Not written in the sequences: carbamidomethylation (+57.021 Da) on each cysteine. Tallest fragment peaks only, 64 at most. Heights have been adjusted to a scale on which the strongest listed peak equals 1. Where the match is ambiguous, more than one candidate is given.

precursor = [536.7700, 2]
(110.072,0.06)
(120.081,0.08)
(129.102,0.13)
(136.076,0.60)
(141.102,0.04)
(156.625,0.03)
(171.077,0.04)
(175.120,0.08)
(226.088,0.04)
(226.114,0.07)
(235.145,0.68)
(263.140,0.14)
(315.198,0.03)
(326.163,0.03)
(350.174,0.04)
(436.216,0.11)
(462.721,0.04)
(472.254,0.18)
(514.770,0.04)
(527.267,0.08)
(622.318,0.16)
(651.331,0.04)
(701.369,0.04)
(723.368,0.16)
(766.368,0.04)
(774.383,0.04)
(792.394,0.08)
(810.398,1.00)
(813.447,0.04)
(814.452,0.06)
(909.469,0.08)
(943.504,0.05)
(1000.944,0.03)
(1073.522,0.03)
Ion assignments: 175.120 is y1 | 436.216 is y4 | 622.318 is y6 | 723.368 is y7 | 810.398 is y8 | 909.469 is y9 | 263.140 is b2 | 350.174 is b3 | 792.394 is y8-H2O | 235.145 is a2 | 136.076 is Y immonium
What it could be:
1. YVSTSVSSSR, 99%
Modifications: none; Calculated mass: 1071.5197 Da; Mass error: +5.4 ppm; Share of listed intensity explained: 72%; From protein: Keratin, type II cytoskeletal cochleal-like isoform X1 (LOC110090299, A0A6J0V9N6); Protein positions: 602-611; Species: Pogona vitticeps

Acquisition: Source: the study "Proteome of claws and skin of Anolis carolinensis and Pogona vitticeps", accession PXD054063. The study's record names Anolis carolinensis and Pogona vitticeps. Proteolysis was carried out with trypsin. Setup: Orbitrap Exploris 480, HCD.